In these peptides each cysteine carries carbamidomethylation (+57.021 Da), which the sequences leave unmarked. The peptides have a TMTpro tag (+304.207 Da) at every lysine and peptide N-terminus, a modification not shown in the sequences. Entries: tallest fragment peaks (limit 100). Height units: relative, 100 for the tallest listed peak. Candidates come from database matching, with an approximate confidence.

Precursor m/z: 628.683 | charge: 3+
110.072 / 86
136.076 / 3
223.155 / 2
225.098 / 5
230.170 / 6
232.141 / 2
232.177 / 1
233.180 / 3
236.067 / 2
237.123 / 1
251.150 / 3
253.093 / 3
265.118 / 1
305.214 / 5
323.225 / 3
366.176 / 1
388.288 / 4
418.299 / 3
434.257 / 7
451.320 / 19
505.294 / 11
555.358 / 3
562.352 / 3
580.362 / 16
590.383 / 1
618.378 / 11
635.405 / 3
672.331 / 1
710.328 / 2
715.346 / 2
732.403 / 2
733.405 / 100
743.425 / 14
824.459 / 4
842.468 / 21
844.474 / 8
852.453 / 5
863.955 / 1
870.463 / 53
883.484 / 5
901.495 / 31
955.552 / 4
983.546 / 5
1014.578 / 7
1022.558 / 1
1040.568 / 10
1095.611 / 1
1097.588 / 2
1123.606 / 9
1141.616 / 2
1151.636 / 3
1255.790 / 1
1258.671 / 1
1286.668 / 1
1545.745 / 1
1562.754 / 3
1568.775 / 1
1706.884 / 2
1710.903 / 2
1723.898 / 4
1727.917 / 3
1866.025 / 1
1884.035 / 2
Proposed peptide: EALDHLGTYEK, 0.99
Elemental formula: C72[13C]14H136N16[15N]4O26
Monoisotopic mass: 1883.0286 Da
Bonds covered: 10 of 10
Protein: N-alpha-acetyltransferase 15, NatA auxiliary subunit (NAA15, A0A9F2QY55)
Protein's organism: Python bivittatus
Observed mass: 1883.027 Da
Annotated peaks: y1 at 451.320 | y2 at 580.362 | y3 at 743.425 | y4 at 844.474 | y5 at 901.495 | y6 at 1014.578 | y7 at 1151.636 | b1 at 434.257 | b2 at 505.294 | b3 at 618.378 | b4 at 733.405 | b5 at 870.463 | b6 at 983.546 | b7 at 1040.568 | b8 at 1141.616 | y2-H2O at 562.352 | y5-H2O at 883.484 | b5-H2O at 852.453 | b7-H2O at 1022.558 | b8-H2O at 1123.606 | b9-H2O at 1286.668 | a3 at 590.383 | a5 at 842.468 | a6 at 955.552 | p at 1884.035 | int HL-CO at 223.155 | int DH-CO at 225.098 | int TY-CO at 237.123 | int HL at 251.150 | int DH at 253.093 | int TY at 265.118 | int LDH at 366.176 | immonium H at 110.072 | immonium Y at 136.076 | cleaved tag at 305.214

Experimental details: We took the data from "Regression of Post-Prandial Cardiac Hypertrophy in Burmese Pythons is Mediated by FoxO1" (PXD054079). organism=Python bivittatus. Sample conditions: material: heart ventricle tissue; mixed: pooled feeding timepoints (TMT multiplex). Enzyme: trypsin. Acquired on Q Exactive HF-X. Fragment peaks have been charge-reduced to 1+ wherever their charge could be determined.